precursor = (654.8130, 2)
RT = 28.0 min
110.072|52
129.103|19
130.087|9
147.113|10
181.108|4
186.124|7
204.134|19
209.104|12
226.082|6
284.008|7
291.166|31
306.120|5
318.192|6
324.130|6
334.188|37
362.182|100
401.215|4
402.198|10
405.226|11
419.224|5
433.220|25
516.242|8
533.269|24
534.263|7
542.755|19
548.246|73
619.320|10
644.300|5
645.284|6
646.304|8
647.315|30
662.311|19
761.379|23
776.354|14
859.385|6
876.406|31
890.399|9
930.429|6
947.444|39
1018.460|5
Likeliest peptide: [-17.0265]-QLHADVENQSGK, probability 99%
Modified residues: cyclisation to pyroglutamate on the N-terminus | Molecular formula: C54H85N17O21 | Monoisotopic mass: 1307.6106 Da | Share of listed intensity explained: 95% | Organism: Homo sapiens | Residues the ladder does not order: Q1-L2
Peak assignments: {"362.182": "b3+", "548.246": "b5+", "110.072": "imm. H", "947.444": "y9+", "334.188": "a3+", "876.406": "y8+", "291.166": "y3+", "647.315": "b6+", "433.220": "b4+", "533.269": "y5+", "761.379": "y7+", "542.755": "y10++", "129.103": "y1-H2O+", "662.311": "y6+", "204.134": "y2+", "776.354": "b7+", "209.104": "int(HA)", "405.226": "a4+", "619.320": "a6+", "147.113": "y1+", "402.198": "y4-NH3+", "890.399": "b8+", "130.087": "y1-NH3+", "646.304": "precursor-NH3++", "516.242": "y5-NH3+", "186.124": "y2-H2O+", "859.385": "y8-NH3+", "645.284": "y6-NH3+", "324.130": "int(HAD)", "419.224": "y4+", "644.300": "y6-H2O+", "1018.460": "b9+", "181.108": "int(HA-CO)", "401.215": "y4-H2O+"}

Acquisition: The analysed material came from Homo sapiens. These are HCD spectra.